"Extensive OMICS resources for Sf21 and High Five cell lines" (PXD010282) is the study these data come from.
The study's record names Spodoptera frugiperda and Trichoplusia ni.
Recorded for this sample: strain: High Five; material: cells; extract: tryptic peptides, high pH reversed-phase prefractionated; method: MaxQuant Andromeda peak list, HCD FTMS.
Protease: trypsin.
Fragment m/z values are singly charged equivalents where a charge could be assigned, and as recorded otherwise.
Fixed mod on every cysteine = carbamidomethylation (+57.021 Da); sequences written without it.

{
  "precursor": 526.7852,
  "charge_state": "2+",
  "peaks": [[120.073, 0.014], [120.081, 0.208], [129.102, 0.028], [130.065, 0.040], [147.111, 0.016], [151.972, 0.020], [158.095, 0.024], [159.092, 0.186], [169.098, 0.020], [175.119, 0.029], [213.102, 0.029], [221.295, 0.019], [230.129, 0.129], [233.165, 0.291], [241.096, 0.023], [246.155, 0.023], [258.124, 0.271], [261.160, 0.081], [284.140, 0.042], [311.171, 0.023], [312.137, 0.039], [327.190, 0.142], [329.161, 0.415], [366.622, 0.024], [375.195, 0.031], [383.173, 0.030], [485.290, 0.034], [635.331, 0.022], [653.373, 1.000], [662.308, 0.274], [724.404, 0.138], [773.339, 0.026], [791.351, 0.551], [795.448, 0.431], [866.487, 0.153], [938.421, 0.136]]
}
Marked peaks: 158.095 (y1-NH3), 159.092 (immonium W), 169.098 (int. AP), 175.119 (y1), 230.129 (a2), 246.155 (y2), 258.124 (b2), 311.171 (int. AAAP), 327.190 (y7^2), 329.161 (b3), 653.373 (y7), 724.404 (y8), 795.448 (y9), 866.487 (y10)
Peptide: WAAAPAAAPAR
Confidence: confident
PTMs: none | Formula: C48H73N15O12 | Monoisotopic mass: 1051.5563 Da | Intensity explained: 60% | Cleavages seen: 6 of 10 | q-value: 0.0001 | From protein: Myotubularin-related protein 5 isoform X1 (LOC113500310, A0A7E5W9H4) | Residues: 1758-1768 | Neutral mass: 1051.556 Da